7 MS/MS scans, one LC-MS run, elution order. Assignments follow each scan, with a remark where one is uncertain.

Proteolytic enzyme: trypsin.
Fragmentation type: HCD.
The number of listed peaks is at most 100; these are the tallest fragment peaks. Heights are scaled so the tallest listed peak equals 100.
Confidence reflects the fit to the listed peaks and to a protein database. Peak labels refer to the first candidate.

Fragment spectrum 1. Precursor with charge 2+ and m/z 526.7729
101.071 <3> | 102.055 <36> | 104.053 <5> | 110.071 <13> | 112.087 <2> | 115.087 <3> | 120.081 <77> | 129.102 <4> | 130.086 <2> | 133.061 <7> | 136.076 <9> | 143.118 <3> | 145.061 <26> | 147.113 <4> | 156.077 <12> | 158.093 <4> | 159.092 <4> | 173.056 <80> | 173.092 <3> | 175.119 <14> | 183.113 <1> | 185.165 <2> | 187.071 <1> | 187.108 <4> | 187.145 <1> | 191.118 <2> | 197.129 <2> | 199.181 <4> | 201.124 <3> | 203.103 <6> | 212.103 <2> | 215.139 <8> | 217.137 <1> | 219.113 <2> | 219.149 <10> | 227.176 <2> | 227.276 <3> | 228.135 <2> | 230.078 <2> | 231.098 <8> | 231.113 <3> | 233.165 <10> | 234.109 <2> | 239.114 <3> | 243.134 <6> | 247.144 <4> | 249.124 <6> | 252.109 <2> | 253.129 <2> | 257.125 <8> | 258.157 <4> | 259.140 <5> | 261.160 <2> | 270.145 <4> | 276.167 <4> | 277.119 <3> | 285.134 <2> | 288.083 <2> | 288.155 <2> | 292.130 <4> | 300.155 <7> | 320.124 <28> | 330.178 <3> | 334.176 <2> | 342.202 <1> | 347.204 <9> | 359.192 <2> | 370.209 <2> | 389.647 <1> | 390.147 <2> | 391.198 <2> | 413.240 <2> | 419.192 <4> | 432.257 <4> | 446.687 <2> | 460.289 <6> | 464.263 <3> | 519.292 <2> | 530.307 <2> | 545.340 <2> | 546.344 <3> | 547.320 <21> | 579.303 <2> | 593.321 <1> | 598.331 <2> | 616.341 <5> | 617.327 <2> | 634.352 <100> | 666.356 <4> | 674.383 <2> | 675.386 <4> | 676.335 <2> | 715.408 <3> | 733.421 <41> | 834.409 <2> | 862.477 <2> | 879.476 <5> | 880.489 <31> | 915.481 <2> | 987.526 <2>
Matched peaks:
ion	m/z
y1	175.119
y2	276.167
y3	347.204
y4	460.289
y5	547.320
y6	634.352
y7	733.421
y8	880.489
b1	173.056
b2	320.124
b3	419.192
y1-NH3	158.093
y2-H2O	258.157
y2-NH3	259.140
y3-NH3	330.178
y6-H2O	616.341
y6-NH3	617.327
y7-H2O	715.408
y8-H2O	862.477
a1	145.061
a2	292.130
a3	391.198
internal AT	173.092
internal SL-H2O	183.113
internal VS	187.108
internal SL	201.124
internal FV-CO	219.149
internal FV	247.144
internal SSL-H2O	270.145
internal SSL	288.155
internal FVS	334.176
internal SSLA	359.192
E immonium	102.055
R-NH3 immonium	112.087
F immonium	120.081
Call: (+43.01)-EFVSSLATR
Est. probability: 0.90
Calculated monoisotopic mass: 1051.5298 Da; Precursor neutral mass: 1051.531 Da

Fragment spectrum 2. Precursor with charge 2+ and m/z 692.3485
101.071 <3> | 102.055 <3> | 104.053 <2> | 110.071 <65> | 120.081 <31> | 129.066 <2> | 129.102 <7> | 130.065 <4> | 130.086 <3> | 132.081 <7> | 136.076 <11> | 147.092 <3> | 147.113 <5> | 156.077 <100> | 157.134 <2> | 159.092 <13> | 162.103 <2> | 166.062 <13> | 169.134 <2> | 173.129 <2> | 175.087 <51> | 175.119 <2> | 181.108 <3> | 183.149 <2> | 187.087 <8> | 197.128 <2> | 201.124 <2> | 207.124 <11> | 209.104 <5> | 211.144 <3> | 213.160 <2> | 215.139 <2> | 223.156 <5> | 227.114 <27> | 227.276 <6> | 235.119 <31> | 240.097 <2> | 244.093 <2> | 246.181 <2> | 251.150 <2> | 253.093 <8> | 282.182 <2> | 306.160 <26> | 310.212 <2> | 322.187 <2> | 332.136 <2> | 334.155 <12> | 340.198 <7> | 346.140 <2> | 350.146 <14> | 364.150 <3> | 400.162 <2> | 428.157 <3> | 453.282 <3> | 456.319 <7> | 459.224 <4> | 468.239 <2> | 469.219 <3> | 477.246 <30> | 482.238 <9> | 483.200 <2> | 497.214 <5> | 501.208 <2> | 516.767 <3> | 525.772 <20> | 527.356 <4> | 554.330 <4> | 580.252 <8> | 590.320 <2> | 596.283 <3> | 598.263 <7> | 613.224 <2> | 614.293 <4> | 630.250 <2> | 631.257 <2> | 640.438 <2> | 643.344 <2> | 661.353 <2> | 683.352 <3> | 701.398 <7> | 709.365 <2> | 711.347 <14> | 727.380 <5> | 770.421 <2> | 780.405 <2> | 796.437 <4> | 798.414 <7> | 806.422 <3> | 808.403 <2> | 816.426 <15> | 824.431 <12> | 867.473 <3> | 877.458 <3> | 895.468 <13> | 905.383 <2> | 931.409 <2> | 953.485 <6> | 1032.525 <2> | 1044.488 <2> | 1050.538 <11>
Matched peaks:
ion	m/z
y1	156.077
y2	227.114
y3	340.198
y4	453.282
y5	554.330
y6	701.398
y7	816.426
y8	953.485
y8^2+	477.246
y9	1050.538
y9^2+	525.772
b2	334.155
b7	931.409
b8	1044.488
y2-H2O	209.104
y3-H2O	322.187
y7-H2O	798.414
y8-H2O^2+	468.239
y9-H2O	1032.525
y9-H2O^2+	516.767
a2	306.160
internal TL-H2O	197.128
internal PH-CO	207.124
internal TL	215.139
internal PH	235.119
internal HD	253.093
internal DFT-H2O	346.140
internal PHD	350.146
internal DFT	364.150
internal HDF	400.162
internal PHDF	497.214
internal HDFT	501.208
internal PHDFT	598.263
internal PHDFTL	711.347
H immonium	110.071
F immonium	120.081
W immonium	159.092
Call: FWPHDFTLLAH
Est. probability: 0.99
Calculated monoisotopic mass: 1382.6772 Da; Precursor neutral mass: 1382.682 Da; Specificity: one end was not made by the enzyme

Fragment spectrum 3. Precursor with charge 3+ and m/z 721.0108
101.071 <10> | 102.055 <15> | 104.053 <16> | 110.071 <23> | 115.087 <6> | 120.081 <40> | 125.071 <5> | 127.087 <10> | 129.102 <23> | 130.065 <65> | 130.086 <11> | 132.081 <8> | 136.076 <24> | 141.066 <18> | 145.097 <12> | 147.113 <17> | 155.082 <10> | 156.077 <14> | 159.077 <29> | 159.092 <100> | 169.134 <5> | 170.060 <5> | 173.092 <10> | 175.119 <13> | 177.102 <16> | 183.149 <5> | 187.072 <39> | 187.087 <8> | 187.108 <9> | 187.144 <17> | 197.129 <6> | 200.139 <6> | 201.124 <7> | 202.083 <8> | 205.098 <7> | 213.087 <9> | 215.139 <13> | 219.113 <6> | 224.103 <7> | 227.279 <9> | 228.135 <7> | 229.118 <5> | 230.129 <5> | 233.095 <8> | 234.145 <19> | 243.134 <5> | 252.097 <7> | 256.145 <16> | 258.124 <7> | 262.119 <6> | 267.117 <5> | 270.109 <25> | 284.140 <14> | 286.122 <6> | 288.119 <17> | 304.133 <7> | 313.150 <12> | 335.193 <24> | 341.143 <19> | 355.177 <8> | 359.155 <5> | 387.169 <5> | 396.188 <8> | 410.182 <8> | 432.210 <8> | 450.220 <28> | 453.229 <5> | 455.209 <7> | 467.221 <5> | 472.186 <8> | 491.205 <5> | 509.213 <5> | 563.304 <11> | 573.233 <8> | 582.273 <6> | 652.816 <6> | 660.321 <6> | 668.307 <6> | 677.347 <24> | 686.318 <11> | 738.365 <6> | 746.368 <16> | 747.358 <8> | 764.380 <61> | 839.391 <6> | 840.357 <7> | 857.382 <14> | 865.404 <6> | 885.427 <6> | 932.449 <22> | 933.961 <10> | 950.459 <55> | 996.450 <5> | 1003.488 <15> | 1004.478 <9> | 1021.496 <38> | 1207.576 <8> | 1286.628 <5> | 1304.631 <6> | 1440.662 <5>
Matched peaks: none made
Call: no reliable match
Precursor neutral mass: 2160.011 Da

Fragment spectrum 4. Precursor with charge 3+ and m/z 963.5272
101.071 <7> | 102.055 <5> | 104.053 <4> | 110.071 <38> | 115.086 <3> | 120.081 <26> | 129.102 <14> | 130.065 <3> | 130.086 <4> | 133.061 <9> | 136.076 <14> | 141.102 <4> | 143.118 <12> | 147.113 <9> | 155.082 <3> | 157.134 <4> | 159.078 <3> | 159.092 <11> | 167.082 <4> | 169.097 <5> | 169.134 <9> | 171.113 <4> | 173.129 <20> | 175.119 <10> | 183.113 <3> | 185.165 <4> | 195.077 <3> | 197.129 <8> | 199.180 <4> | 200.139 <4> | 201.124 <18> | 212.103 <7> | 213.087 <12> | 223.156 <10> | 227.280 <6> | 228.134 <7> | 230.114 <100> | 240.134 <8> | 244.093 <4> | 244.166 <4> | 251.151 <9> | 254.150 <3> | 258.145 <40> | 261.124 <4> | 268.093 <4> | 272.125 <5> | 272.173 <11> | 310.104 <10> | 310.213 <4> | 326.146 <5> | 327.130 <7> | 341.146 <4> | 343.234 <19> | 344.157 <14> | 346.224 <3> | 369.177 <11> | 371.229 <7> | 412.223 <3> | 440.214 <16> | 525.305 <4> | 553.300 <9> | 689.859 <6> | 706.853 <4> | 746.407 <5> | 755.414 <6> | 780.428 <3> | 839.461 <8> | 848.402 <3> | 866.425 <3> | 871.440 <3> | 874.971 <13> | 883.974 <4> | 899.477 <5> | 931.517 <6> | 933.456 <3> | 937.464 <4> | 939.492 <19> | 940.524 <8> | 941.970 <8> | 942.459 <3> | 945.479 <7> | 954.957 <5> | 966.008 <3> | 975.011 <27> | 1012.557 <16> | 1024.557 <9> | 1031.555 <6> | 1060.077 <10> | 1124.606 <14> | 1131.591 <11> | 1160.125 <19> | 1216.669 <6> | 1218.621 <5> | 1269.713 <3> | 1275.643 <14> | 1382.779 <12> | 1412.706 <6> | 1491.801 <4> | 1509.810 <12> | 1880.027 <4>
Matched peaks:
ion	m/z
y1	133.061
y2	230.114
y3	344.157
b2	201.124
b3	258.145
b4	371.229
b13	1382.779
b17^2+	883.974
b18	1880.027
b18^2+	940.524
b20^2+	1024.557
b21^2+	1060.077
b22^2+	1124.606
b23^2+	1160.125
b24^2+	1216.669
y2-H2O	212.103
y2-NH3	213.087
y3-H2O	326.146
y3-NH3	327.130
y4-NH3	440.214
y5-NH3	553.300
b2-H2O	183.113
b3-H2O	240.134
b17-H2O^2+	874.971
b18-H2O^2+	931.517
a2	173.129
a4	343.234
internal PA-CO	141.102
internal LG-CO	143.118
internal PG	155.082
internal PA	169.097
internal PV-CO	169.134
internal LG	171.113
internal PV	197.129
internal IN-CO	200.139
internal HL-CO	223.156
internal IN	228.134
internal HL	251.151
internal AAE	272.125
internal IPV	310.213
internal PAAE	369.177
E immonium	102.055
H immonium	110.071
Call: SLGIPVIVTDHHLPGETLPAAEAIINPN
Est. probability: 0.99
Calculated monoisotopic mass: 2887.5444 Da; Precursor neutral mass: 2887.560 Da; Specificity: one end was not made by the enzyme

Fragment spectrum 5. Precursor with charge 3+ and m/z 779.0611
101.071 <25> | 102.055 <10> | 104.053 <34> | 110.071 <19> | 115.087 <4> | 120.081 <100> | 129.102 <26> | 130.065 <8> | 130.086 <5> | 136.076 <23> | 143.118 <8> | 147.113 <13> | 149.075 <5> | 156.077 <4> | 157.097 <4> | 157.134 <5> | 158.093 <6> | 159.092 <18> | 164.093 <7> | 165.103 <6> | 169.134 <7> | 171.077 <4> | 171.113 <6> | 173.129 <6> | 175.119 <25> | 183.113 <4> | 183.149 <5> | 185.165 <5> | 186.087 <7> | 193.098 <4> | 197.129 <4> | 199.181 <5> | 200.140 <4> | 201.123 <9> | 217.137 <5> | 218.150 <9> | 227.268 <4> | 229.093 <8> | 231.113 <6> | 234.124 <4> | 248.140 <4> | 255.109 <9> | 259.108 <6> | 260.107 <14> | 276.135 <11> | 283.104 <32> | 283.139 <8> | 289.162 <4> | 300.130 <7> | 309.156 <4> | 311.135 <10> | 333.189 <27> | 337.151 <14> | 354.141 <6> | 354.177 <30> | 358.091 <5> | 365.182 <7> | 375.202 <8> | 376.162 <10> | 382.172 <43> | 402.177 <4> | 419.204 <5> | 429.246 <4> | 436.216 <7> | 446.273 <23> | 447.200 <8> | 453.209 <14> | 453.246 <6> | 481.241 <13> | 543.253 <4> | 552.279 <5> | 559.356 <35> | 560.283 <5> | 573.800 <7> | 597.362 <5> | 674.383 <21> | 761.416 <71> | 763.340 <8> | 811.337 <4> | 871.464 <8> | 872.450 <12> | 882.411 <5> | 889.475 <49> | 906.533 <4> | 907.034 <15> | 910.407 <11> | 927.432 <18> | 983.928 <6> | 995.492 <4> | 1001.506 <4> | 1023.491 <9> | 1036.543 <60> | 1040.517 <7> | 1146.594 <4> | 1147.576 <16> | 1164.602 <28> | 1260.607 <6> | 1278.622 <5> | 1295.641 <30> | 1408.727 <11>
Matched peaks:
ion	m/z
y1	175.119
y3	333.189
y4	446.273
y5	559.356
y6	674.383
y7	761.416
y8	889.475
y9	1036.543
y10	1164.602
y11	1295.641
y12	1408.727
b4	311.135
b5	382.172
b6	481.241
b7	552.279
b10	927.432
b11	1040.517
y1-NH3	158.093
y4-NH3	429.246
y8-H2O	871.464
y8-NH3	872.450
y10-H2O	1146.594
y10-NH3	1147.576
y10-H2O^2+	573.800
y11-NH3	1278.622
b9-NH3	763.340
b10-NH3	910.407
b11-NH3	1023.491
a4	283.139
a5	354.177
a6	453.246
internal AV-CO	143.118
internal AV	171.113
internal AN	186.087
internal NN	229.093
internal QF-CO	248.140
internal MQ	260.107
internal QF	276.135
internal D(-18.01)GGA	283.104
internal ANN	300.130
internal NFL	375.202
internal NNF	376.162
internal ANNF	447.200
Q immonium	101.071
M immonium	104.053
F immonium	120.081
Call: VD(-18.01)GGAVANNFLMQFQSDILGTR
Est. probability: 0.85
Close rivals: anything else, 0.15
Calculated monoisotopic mass: 2334.1427 Da; Precursor neutral mass: 2334.161 Da

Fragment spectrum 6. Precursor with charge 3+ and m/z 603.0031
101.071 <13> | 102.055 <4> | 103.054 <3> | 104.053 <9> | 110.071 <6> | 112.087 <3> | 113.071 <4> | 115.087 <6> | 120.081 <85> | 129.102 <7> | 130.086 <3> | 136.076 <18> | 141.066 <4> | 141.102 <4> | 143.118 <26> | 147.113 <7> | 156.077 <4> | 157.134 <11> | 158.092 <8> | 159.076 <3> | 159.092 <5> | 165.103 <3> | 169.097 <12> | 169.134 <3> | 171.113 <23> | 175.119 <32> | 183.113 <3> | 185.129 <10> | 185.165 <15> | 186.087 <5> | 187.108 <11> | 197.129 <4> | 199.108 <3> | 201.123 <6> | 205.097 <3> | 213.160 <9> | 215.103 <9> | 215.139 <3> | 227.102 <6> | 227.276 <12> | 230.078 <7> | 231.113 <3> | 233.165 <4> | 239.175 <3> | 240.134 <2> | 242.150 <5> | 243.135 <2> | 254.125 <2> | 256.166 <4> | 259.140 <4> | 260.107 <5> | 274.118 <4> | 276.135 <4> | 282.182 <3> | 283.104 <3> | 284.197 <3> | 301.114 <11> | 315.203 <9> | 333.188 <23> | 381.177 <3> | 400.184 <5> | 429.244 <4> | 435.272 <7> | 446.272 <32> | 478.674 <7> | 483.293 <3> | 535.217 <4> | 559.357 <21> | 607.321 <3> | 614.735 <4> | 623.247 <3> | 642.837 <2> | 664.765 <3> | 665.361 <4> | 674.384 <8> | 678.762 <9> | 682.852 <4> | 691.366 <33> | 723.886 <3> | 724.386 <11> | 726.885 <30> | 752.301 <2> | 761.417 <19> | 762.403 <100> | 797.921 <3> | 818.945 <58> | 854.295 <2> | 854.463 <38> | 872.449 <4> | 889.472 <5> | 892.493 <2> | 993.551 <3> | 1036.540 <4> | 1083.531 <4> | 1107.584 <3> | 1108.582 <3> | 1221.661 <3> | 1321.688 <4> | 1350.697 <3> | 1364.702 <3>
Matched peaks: none made
Call: none found
Precursor neutral mass: 1805.987 Da

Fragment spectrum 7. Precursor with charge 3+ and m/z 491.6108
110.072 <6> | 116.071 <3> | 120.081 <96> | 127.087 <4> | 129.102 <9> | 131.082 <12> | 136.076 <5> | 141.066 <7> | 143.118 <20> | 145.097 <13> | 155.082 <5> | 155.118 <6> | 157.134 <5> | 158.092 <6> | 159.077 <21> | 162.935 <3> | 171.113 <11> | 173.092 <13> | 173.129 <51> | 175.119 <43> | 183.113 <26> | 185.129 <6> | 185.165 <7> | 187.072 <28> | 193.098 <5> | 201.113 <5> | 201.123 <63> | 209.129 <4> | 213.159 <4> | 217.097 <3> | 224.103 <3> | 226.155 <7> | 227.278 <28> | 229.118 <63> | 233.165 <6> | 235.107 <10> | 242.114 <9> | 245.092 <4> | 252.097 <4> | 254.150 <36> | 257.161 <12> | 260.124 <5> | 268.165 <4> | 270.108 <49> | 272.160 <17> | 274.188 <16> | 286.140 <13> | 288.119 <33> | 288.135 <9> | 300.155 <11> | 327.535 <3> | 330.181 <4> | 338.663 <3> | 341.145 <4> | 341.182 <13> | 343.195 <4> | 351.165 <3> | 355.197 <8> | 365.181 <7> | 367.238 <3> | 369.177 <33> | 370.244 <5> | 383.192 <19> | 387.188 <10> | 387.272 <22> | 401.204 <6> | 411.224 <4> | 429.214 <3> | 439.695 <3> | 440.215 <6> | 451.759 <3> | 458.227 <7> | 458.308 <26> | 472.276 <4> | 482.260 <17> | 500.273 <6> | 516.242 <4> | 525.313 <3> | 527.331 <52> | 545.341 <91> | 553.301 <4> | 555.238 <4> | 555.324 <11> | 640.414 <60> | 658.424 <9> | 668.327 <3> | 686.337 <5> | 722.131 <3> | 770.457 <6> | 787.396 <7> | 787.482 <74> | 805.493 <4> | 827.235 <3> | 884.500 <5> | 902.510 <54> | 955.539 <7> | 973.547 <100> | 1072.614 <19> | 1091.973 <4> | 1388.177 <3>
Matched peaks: none made
Call: no confident match
Precursor neutral mass: 1471.811 Da